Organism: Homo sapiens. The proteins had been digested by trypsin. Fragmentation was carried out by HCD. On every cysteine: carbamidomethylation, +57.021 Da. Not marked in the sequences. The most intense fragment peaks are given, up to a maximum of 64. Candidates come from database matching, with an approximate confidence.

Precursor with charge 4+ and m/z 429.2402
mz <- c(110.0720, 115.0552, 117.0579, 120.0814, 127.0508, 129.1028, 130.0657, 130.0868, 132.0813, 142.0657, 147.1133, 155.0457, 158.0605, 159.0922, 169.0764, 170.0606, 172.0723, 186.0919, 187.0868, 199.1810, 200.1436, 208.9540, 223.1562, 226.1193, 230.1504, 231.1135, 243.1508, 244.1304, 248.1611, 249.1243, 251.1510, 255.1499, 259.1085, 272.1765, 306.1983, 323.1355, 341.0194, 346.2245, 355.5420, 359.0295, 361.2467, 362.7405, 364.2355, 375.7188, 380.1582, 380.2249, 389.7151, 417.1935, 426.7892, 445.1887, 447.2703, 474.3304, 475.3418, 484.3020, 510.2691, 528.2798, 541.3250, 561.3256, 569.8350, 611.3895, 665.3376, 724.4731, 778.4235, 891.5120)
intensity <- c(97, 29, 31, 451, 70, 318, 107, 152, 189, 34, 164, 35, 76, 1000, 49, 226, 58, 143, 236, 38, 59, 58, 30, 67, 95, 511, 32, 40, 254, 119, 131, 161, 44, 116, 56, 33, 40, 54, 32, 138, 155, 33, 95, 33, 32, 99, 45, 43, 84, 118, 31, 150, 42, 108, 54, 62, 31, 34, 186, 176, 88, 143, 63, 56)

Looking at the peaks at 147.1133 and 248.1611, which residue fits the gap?
Subtraction gives 101.0478, which matches the residue mass of threonine (T) (101.0477).

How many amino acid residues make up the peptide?
Number of residues: 14.

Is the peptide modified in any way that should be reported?
None to report.

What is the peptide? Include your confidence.
  EFWLGNDKIHLLTK, 99%

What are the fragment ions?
{"y1": 147.1133, "y2": 248.1611, "y3": 361.2467, "y4": 474.3304, "y5": 611.3895, "y5^2+": 306.1983, "y6": 724.4731, "y6^2+": 362.7405, "y7^2+": 426.7892, "y8^2+": 484.3020, "y9^2+": 541.3250, "y10^2+": 569.8350, "y10^3+": 380.2249, "y1-18": 129.1028, "y1-17": 130.0868, "y2-18": 230.1504, "y10-17^2+": 561.3256, "b2-18": 259.1085, "b3-18": 445.1887, "a2": 249.1243, "internal-GN": 172.0723, "internal-IH-28": 223.1562, "internal-DK": 244.1304, "internal-IH": 251.1510, "internal-IHL": 364.2355, "immonium H": 110.0720, "immonium F": 120.0814, "immonium W": 159.0922}

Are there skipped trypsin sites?
The missed-cleavage count is 1, with no cut after K8.